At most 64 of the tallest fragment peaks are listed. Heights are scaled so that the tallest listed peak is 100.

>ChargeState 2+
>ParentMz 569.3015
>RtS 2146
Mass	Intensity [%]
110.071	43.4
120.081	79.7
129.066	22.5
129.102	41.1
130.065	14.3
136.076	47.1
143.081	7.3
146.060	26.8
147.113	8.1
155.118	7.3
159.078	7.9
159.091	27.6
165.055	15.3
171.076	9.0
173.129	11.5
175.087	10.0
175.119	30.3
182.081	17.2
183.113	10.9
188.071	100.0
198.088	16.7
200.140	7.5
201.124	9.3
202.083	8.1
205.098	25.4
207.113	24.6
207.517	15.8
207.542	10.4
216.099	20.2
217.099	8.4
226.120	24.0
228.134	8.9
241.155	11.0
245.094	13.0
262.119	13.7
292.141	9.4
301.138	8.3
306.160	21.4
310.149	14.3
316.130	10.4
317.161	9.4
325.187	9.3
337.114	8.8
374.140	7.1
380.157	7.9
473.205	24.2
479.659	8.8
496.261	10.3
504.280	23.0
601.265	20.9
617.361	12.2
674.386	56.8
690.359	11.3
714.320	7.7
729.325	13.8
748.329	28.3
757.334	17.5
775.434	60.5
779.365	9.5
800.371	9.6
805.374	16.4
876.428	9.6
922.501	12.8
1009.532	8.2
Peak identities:
- 175.119: y1
- 504.280: y4
- 617.361: y5
- 674.386: y6
- 775.434: y7
- 922.501: y8
- 1009.532: y9
- 129.066: b2
- 216.099: b3
- 496.261: y9-H2O 2+
- 198.088: b3-H2O
- 120.081: imm. F
Assignment: GASFTGLSIER, probability 99%
Modified residues: none
Formula: C49H80N14O17
Precursor error: +5.1 ppm
Explained intensity: 29%
Bond coverage: 7 of 10
Observed mass: 1136.588 Da
Order taken from the database: G1-A2, S8-E10

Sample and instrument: Protease for the digest: trypsin. MS2 spectra: HCD, acquired on Q Exactive.